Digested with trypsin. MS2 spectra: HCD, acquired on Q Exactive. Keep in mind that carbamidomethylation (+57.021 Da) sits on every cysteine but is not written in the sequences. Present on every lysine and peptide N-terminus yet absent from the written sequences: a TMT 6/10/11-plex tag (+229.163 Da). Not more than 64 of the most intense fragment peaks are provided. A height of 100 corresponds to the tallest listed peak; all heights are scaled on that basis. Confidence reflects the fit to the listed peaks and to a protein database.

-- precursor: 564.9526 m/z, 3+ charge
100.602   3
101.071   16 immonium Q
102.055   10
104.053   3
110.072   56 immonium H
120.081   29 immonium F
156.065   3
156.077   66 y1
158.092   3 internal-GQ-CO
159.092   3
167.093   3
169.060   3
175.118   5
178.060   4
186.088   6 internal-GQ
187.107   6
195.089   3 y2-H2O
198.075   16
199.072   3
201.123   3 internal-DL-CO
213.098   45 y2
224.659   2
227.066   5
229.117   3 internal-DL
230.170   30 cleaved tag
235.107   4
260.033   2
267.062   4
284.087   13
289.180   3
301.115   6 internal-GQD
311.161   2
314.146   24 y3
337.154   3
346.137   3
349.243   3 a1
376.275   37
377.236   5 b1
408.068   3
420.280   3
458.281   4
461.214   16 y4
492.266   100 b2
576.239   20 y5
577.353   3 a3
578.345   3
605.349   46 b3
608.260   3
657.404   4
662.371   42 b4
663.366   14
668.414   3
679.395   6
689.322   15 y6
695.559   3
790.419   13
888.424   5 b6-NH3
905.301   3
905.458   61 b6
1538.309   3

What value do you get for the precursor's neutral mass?
1691.836 Da, where the mass equals 3 times (m/z − 1.00728).

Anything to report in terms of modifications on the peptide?
No modifications to list.

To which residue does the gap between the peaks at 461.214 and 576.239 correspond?
With a residue mass of 115.027, aspartate (D) matches the gap of 115.025.

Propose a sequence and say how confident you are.
FDLGQDVIDFTGH
Probability correct: 99%

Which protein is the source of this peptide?
Rab GDP dissociation inhibitor alpha (GDI1, P31150), residues 175 to 187; number of other genes with the same peptide: 1.

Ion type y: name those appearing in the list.
y1, y2, y3, y4, y5 and y6.